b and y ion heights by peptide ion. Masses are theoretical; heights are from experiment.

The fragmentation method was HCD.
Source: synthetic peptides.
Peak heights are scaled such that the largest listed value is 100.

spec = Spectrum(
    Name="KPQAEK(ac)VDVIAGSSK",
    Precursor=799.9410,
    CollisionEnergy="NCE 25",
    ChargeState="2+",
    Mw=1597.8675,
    mz=[147.113, 226.155, 234.145, 321.177, 354.214, 378.198, 425.251, 449.235, 554.293, 562.320, 661.388, 724.399, 726.888, 735.894, 776.415, 823.467, 875.483, 938.494, 1037.563, 1045.589, 1150.647, 1174.631, 1221.684, 1245.668, 1365.737, 1373.727, 1470.780],
    h=[6, 14, 14, 5, 10, 21, 4, 31, 6, 5, 22, 4, 4, 100, 14, 4, 5, 20, 15, 11, 26, 11, 22, 17, 10, 21, 12],
    assignment=["y1", "b2", "y2", "y3", "b3", "y4", "b4", "y5", "b5", "y6", "y7", "b6", "b14^2", "y14^2", "y8", "b7", "y9", "b8", "b9", "y10", "b10", "y11", "b11", "y12", "b13", "y13", "y14"]
)

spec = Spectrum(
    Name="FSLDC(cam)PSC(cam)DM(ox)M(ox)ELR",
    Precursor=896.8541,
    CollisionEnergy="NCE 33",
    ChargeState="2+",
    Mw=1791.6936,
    mz=[175.119, 235.108, 288.203, 348.192, 463.219, 493.691, 537.207, 564.281, 585.733, 623.249, 665.748, 711.316, 779.804, 826.343, 986.374, 1073.406, 1170.459, 1330.490, 1445.516],
    h=[25, 65, 29, 6, 51, 3, 5, 10, 60, 10, 33, 16, 3, 16, 13, 21, 100, 16, 13],
    assignment=["y1", "b2", "y2", "b3", "b4", "y7^2", "y8^2", "y4", "y9^2", "b5", "y10^2", "y5", "y12^2", "y6", "y7", "y8", "y9", "y10", "y11"]
)

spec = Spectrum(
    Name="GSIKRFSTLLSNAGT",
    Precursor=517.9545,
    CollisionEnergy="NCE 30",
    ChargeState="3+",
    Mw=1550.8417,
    mz=[120.066, 145.061, 177.087, 345.208, 388.724, 439.248, 495.790, 542.341, 552.332, 595.848, 652.870, 688.388, 716.899, 776.441, 877.489, 990.573, 1103.657],
    h=[77, 6, 34, 4, 4, 6, 40, 2, 40, 32, 100, 47, 13, 4, 4, 11, 6],
    assignment=["y1", "b2", "y2", "b6^2", "b7^2", "b8^2", "b9^2", "b5", "b10^2", "b11^2", "b12^2", "b13^2", "b14^2", "b7", "b8", "b9", "b10"]
)

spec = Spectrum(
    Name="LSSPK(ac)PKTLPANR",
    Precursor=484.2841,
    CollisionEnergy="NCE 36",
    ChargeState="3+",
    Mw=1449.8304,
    mz=[175.119, 201.123, 229.130, 360.199, 400.243, 448.769, 457.252, 533.822, 570.336, 582.348, 625.864, 669.380, 671.383, 799.478, 896.531, 1066.637, 1163.690],
    h=[5, 6, 7, 4, 2, 6, 31, 11, 8, 23, 13, 13, 16, 6, 100, 5, 3],
    assignment=["y1", "b2", "y4^2", "y3", "y7^2", "y8^2", "y4", "y9^2", "y5", "y10^2", "y11^2", "y12^2", "y6", "y7", "y8", "y9", "y10"]
)

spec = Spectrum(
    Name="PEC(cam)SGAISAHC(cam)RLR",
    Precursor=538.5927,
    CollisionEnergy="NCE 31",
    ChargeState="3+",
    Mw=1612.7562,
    mz=[175.119, 227.103, 387.133, 450.235, 506.777, 542.296, 570.806, 614.322, 694.338, 758.859],
    h=[4, 18, 5, 2, 3, 3, 13, 32, 100, 60],
    assignment=["y1", "b2", "b3", "y7^2", "y8^2", "y9^2", "y10^2", "y11^2", "y12^2", "y13^2"]
)

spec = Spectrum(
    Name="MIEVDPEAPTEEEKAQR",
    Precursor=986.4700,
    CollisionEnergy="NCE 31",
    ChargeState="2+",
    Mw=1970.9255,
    mz=[175.119, 245.132, 303.178, 374.174, 473.243, 502.310, 544.273, 579.791, 588.270, 631.352, 644.312, 692.839, 750.352, 760.395, 799.886, 814.365, 864.408, 885.402, 889.437, 920.950, 990.485, 1087.538, 1158.575, 1287.618, 1384.670, 1499.697, 1598.766, 1727.808],
    h=[4, 40, 3, 63, 10, 8, 9, 14, 29, 6, 2, 100, 18, 8, 11, 4, 13, 12, 2, 3, 3, 82, 23, 8, 97, 26, 6, 1],
    assignment=["y1", "b2", "y2", "b3", "b4", "y4", "y9^2", "y10^2", "b5", "y5", "y11^2", "y12^2", "y13^2", "y6", "y14^2", "b7", "y15^2", "b8", "y7", "y16^2", "y8", "y9", "y10", "y11", "y12", "y13", "y14", "y15"]
)

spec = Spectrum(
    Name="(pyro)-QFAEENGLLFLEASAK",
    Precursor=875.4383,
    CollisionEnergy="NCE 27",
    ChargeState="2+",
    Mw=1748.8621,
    mz=[147.113, 218.150, 305.182, 330.145, 376.219, 459.187, 505.262, 588.230, 618.346, 759.294, 765.414, 872.378, 878.498, 985.463, 991.582, 1048.604, 1132.531, 1162.647, 1291.689],
    h=[12, 10, 30, 47, 38, 32, 41, 18, 66, 100, 100, 30, 100, 14, 21, 71, 10, 68, 41],
    assignment=["y1", "y2", "y3", "b3", "y4", "b4", "y5", "b5", "y6", "b7", "y7", "b8", "y8", "b9", "y9", "y10", "b10", "y11", "y12"]
)

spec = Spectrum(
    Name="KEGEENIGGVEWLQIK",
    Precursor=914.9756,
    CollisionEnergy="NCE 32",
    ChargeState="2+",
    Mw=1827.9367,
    mz=[147.113, 258.145, 260.197, 315.166, 388.255, 429.204, 444.209, 501.340, 507.249, 571.770, 573.251, 664.810, 687.294, 687.419, 721.352, 785.381, 800.378, 816.461, 841.923, 857.400, 914.421, 972.551, 1013.490, 1029.573, 1142.532, 1256.700, 1328.612, 1385.742, 1441.696, 1569.754, 1571.806, 1682.838, 1700.849],
    h=[43, 16, 65, 8, 57, 6, 18, 47, 4, 14, 24, 29, 24, 43, 12, 8, 47, 27, 4, 14, 24, 22, 31, 100, 71, 20, 33, 14, 35, 20, 20, 8, 8],
    assignment=["y1", "b2", "y2", "b3", "y3", "b8^2", "b4", "y4", "b10^2", "b11^2", "b5", "b12^2", "b6", "y5", "b13^2", "b14^2", "b7", "y6", "b15^2", "b8", "b9", "y8", "b10", "y9", "b11", "y11", "b12", "y12", "b13", "b14", "y14", "b15", "y15"]
)